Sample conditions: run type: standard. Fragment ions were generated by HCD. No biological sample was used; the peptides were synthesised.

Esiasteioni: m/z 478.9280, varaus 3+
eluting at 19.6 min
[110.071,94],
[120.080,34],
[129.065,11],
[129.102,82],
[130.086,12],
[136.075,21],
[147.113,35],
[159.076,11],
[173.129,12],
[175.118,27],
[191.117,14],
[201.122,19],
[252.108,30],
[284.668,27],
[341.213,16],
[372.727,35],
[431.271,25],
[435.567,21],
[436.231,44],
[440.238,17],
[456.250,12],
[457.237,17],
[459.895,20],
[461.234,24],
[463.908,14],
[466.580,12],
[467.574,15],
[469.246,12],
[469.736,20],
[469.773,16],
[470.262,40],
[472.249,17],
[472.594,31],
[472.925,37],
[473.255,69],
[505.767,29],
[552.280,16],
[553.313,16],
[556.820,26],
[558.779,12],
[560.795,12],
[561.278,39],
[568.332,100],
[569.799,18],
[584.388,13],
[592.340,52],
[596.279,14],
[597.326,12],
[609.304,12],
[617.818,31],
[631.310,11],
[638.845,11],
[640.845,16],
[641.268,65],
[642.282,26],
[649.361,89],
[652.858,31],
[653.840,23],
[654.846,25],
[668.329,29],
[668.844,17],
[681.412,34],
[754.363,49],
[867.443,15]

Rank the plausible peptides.
HNAFGNIIHQRK - 99%

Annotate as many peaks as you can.
y1: 147.11
y3: 431.27
y4: 568.33
y4²⁺: 284.67
y5: 681.41
y5²⁺: 341.21
y9²⁺: 556.82
y10²⁺: 592.34
y11²⁺: 649.36
b2: 252.11
b6: 641.27
b7: 754.36
b8: 867.44
y1-H2O: 129.10
y1-NH3: 130.09
y11-NH3²⁺: 640.85
parent-H2O³⁺: 472.93
parent-NH3³⁺: 473.26
H immonium: 110.07
F immonium: 120.08

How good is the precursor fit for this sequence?
Calculated m/z 478.9286 implies an error of -1.3 ppm.

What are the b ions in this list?
b2, b6, b7 and b8.